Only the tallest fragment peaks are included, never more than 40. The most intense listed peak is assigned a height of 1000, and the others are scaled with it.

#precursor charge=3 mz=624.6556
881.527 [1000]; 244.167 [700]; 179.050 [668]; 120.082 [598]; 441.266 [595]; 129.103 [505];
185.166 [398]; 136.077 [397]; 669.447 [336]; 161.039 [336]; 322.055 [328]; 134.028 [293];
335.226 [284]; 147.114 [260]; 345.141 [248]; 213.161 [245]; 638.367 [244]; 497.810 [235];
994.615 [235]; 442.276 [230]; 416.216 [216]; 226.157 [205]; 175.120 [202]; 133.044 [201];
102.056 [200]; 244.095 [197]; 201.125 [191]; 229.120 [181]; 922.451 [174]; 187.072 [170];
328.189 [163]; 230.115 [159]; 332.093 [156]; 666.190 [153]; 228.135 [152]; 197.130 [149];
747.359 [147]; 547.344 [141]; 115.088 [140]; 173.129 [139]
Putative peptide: C(cam)C(cam)TQ(deam)DIVLPDGRVIPK (very likely)
PTMs: carbamidomethylation on C1, carbamidomethylation on C2 and deamidation on Q4
Calculated monoisotopic mass: 1870.9281 Da
Error: +9.0 ppm
Explained intensity: 45%
Backbone bonds with an ion: 7 of 15
Precursor neutral mass: 1870.945 Da
Stretches of unproven order: C1-D5, P9-D10, G11-I14
Fragment matches: 129.103 (y1-H2O), 133.044 (a1), 147.114 (y1), 226.157 (y2-H2O), 244.167 (y2), 328.189 (internal DIV), 335.226 (y6++), 441.266 (y8++), 497.810 (y9++), 547.344 (y10++), 638.367 (internal PDGRVI), 666.190 (b5), 669.447 (y6), 881.527 (y8), 994.615 (y9)

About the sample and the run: Species: Homo sapiens. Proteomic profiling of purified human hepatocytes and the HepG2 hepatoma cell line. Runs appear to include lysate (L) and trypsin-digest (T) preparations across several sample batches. Conditions of this sample: method: Q Exactive, LC-MS/MS. Protein cleavage by trypsin. Spectra were acquired by HCD fragmentation.